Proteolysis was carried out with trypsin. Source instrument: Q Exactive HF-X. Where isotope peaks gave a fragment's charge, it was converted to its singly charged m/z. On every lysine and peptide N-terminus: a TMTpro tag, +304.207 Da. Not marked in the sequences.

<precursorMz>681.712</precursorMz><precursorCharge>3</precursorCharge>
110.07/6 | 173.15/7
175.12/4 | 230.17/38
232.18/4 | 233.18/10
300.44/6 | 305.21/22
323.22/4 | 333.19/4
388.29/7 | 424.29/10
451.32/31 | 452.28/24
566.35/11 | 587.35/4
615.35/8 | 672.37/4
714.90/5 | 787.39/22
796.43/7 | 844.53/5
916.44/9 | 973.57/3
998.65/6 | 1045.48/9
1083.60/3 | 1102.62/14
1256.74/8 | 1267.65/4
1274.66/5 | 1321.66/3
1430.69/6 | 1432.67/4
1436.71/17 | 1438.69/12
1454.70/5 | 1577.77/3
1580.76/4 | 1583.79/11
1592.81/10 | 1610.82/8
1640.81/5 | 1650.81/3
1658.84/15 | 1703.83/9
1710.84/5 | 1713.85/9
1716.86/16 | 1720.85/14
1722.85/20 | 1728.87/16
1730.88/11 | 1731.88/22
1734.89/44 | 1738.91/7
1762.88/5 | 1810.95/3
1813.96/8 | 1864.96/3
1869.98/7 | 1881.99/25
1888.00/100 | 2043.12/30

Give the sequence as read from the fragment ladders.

Precursor record: m/z 681.712 | charge 3+ | neutral mass 2042.114 Da.

y ions: C-terminus first, starting mass water plus a proton (19.018):
y1 451.32: +432.30 = K(+304.21)
y2 566.35: +115.03 = D
y3 998.65: +432.30 = K(+304.21)
y5 1256.74: +258.09 = a mass that would fit E + E
Mass difference, last y ion to MH+: 786.38 = residues not identified by this step

b series, read from the N-terminus, starting from a proton (1.007):
b1 452.28: +451.27 = F with the terminal +304.21
b2 615.35: +163.07 = Y
b3 672.37: +57.02 = G
b4 787.39: +115.02 = D
b5 916.44: +129.05 = E
b6 1045.48: +129.04 = E
b8 1592.81: +547.33 = maybe D + K(+304.21); order not shown
Step from the last b ion to MH+ less water: 432.30 = K(+304.21)

The spectrum is assigned to FYGDEEKDK, calculated mass 2042.114 Da.

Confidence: 99%
Fragment ions:
451.32	y1
2043.12	prec
452.28	b1
305.21	tag ion
787.39	b4
566.35	y2
1592.81	b8
424.29	a1
1045.48	b6
916.44	b5
1256.74	y5
615.35	b2
796.43	y8++
998.65	y3
714.90	y7++
587.35	a2
672.37	b3